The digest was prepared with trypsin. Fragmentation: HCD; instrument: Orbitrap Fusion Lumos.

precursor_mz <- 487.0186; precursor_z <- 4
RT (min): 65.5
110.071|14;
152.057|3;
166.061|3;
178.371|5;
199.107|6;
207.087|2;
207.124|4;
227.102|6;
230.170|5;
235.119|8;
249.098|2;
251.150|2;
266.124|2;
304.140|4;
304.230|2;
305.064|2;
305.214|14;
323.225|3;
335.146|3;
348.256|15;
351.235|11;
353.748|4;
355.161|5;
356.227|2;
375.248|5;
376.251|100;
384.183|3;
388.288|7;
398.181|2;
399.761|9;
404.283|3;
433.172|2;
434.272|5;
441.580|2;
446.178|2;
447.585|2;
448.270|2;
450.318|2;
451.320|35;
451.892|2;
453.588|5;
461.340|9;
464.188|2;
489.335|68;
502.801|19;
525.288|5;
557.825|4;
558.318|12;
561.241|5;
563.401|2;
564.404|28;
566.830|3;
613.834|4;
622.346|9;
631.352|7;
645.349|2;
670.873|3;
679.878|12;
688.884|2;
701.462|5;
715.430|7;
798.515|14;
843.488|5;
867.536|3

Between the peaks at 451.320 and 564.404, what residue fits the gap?
The peaks are 113.084 apart, matching leucine or isoleucine (L/I) with residue mass 113.084.

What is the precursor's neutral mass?
1944.045 Da; that is (m/z − 1.00728) times 4.

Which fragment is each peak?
{"y1 +K[TMTpro]": 451.320, "y2 +L": 564.404, "y3 +H": 701.462, "y3^2+": 351.235, "y4 +P": 798.515, "y4^2+": 399.761, "b1 +[TMTpro]-A": 376.251, "b2 +I": 489.335, "b4 +PE": 715.430, "b5 +Q": 843.488, "y5-H3PO4": 867.536, "y5-H3PO4^2+": 434.272, "y6-H3PO4^2+": 502.801, "y7-H3PO4^2+": 566.830, "y8-H3PO4^2+": 631.352, "y9-H3PO4^2+": 679.878, "b7-H3PO4^2+": 525.288, "a1": 348.256, "a2": 461.340, "int PE-CO": 199.107, "int PH-CO": 207.124, "int PE": 227.102, "int PH": 235.119, "int HL": 251.150, "int QH": 266.124, "int HS[Phospho]": 305.064, "int PEQ": 355.161, "imm(H)": 110.071, "tag ion": 305.214}

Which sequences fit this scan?
[TMTpro]-AIPEQHS[Phospho]PHLK[TMTpro]
Certainty: very strong, 99%

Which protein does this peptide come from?
Nuclear receptor corepressor 2 (Ncor2, Q9WU42), residues 1303 to 1313.

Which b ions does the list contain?
b1, b2, b4 and b5.

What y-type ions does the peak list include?
y1, y2, y3 and y4.

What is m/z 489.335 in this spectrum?
At m/z 489.335 the ion is b2, which denotes the first 2 residues (AI), charge 1+.